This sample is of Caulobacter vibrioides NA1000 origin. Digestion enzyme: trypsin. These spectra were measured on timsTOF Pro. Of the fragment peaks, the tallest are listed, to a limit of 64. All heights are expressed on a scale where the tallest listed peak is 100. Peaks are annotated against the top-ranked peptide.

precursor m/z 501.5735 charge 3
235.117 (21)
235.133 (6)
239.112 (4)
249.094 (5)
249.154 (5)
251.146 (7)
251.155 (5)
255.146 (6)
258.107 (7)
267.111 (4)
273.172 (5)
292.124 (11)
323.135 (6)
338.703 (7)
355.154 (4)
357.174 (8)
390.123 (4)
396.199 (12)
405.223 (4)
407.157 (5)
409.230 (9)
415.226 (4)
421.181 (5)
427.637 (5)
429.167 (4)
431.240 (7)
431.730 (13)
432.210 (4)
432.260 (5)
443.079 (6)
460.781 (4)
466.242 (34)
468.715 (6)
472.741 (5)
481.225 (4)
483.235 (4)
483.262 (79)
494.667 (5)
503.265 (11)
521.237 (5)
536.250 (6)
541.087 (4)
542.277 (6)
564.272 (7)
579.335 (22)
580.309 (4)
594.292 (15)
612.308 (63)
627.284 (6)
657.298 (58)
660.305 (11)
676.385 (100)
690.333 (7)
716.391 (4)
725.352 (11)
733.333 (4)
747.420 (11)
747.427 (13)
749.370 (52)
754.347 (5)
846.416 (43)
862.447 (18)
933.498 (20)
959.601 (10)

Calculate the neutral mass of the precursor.
Mass (neutral) 1501.699 Da, computed as (m/z − 1.00728) × 3.

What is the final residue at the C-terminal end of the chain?
Arginine, R.

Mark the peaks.
483.262 y4
612.308 y5 +E
749.370 y6 +H
846.416 y7 +P
481.225 y8^2 +D
251.146 b2 +HI
542.277 b4 +YQ
657.298 b5 +D
754.347 b6 +P
255.146 y2-NH3
466.242 y4-NH3
594.292 y5-H2O
536.250 y9-H2O^2
396.199 b3-H2O
235.117 int(PH)
407.157 int(YQD)

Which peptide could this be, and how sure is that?
- HIYQDPHEPNPR (prob. 0.99)

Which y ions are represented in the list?
y4, y5, y6, y7 and y8.